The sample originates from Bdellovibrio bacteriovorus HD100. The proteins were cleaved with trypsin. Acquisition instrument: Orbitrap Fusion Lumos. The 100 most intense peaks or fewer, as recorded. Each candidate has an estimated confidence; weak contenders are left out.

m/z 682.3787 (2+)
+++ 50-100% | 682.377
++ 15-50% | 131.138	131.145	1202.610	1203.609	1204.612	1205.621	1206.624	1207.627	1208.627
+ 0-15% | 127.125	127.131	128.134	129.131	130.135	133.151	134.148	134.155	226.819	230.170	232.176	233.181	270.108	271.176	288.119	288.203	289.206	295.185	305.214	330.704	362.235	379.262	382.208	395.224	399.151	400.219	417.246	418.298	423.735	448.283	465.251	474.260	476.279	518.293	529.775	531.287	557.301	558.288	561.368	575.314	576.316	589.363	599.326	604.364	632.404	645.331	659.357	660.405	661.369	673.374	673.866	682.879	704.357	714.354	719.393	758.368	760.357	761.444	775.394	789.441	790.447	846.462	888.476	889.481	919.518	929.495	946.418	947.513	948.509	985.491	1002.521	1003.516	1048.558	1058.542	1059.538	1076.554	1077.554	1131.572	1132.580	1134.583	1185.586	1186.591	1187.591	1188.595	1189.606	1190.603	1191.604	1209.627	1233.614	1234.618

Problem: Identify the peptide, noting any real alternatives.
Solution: [TMTpro]-GNIAEGTELR 99%

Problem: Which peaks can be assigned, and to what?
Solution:
127.13  reporter ion
127.13  reporter ion
128.13  reporter ion
129.13  reporter ion
130.14  reporter ion
131.14  reporter ion
131.15  reporter ion
133.15  reporter ion
134.15  reporter ion
134.16  reporter ion
270.11  int(EGT-H2O)
271.18  y2-NH3
288.12  int(EGT)
288.20  y2
289.21  y2 M+1
305.21  tag ion
362.24  b1
400.22  y3-NH3
417.25  y3
448.28  a2
476.28  b2
518.29  y4
557.30  y5-H2O
558.29  y5-NH3
561.37  a3
575.31  y5
576.32  y5 M+1
589.36  b3
632.40  a4
660.41  b4
673.37  precursor-H2O++
673.87  precursor-NH3++
682.38  precursor++
682.88  precursor++ M+1
704.36  y6
758.37  y7-NH3
761.44  a5
775.39  y7
789.44  b5
790.45  b5 M+1
846.46  b6
888.48  y8
889.48  y8 M+1
919.52  a7
929.50  b7-H2O
947.51  b7
948.51  b7 M+1
985.49  y9-NH3
1002.52  y9
1003.52  y9 M+1
1048.56  a8
1058.54  b8-H2O
1076.55  b8
1077.55  b8 M+1

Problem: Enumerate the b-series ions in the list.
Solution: b1, b2, b3, b4, b5, b6, b7 and b8.